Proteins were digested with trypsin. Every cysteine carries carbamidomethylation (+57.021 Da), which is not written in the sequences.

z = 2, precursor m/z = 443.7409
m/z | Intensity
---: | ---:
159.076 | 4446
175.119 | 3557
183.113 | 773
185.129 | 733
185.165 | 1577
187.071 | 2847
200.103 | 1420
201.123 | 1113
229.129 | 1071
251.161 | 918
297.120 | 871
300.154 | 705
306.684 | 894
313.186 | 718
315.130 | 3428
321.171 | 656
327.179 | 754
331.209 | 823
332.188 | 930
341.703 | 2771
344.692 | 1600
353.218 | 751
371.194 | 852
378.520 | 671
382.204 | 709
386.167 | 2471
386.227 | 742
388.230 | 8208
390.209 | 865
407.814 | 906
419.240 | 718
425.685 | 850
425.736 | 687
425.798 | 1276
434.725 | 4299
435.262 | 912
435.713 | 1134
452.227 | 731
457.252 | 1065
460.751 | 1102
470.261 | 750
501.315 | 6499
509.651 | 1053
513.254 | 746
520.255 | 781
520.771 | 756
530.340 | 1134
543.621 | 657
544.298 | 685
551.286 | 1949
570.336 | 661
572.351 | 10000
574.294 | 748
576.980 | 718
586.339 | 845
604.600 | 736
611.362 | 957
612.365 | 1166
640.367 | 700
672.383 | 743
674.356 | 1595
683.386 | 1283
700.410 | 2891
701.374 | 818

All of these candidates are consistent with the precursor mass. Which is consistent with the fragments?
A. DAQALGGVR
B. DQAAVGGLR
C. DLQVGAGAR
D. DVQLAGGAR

Candidate A. The b and y ions that match come to 11 for A, 7 for B, 2 for C and 3 for D.

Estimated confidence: confident
Assigned peaks:
175.12 → y1
331.21 → y3
388.23 → y4
501.32 → y5
251.16 → y5^2
572.35 → y6
700.41 → y7
386.23 → y8^2
187.07 → b2
315.13 → b3
386.17 → b4
683.39 → y7-NH3
297.12 → b3-H2O
159.08 → a2
185.13 → int AL
200.10 → int AQ
313.19 → int QAL